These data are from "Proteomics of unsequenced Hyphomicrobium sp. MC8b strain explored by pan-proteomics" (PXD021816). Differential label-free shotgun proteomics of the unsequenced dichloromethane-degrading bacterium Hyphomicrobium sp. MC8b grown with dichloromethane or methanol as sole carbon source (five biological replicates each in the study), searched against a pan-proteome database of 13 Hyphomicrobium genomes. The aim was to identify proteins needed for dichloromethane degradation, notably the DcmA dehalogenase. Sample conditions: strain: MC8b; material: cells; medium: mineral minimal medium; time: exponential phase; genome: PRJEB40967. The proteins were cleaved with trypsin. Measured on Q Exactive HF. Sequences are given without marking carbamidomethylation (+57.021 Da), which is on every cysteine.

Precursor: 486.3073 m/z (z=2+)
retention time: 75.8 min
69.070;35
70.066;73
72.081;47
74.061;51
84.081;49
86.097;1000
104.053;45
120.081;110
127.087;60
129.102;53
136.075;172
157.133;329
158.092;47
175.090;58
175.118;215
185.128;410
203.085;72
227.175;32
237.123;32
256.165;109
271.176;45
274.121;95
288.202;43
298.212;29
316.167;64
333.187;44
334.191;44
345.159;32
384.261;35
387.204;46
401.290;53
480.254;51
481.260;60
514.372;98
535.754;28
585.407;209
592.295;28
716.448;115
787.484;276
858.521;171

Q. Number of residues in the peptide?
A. 9 residues long.

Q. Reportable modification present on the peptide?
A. No, nothing to report.

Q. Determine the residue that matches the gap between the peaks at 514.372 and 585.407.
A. The residue matching the gap of 71.035 is alanine (A), residue mass 71.037.

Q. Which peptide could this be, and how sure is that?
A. IAAMALLLR [confident, 99%]

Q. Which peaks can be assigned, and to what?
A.
- 86.097: immonium L/I
- 185.128: b2
- 157.133: a2
- 787.484: y7
- 175.118: y1
- 585.407: y5
- 858.521: y8
- 716.448: y6
- 256.165: b3
- 514.372: y4
- 274.121: int. AAM
- 203.085: int. AM
- 316.167: int. MAL
- 175.090: int. AM-CO
- 401.290: y3
- 158.092: y1-NH3
- 387.204: b4
- 104.053: immonium M
- 271.176: y2-NH3
- 288.202: y2
- 384.261: y3-NH3
- 345.159: int. AAMA
- 227.175: int. LL
- 298.212: int. ALL

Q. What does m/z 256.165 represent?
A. The ion at m/z 256.165 is b3, corresponding to the first 3 residues (IAA), charge 1+.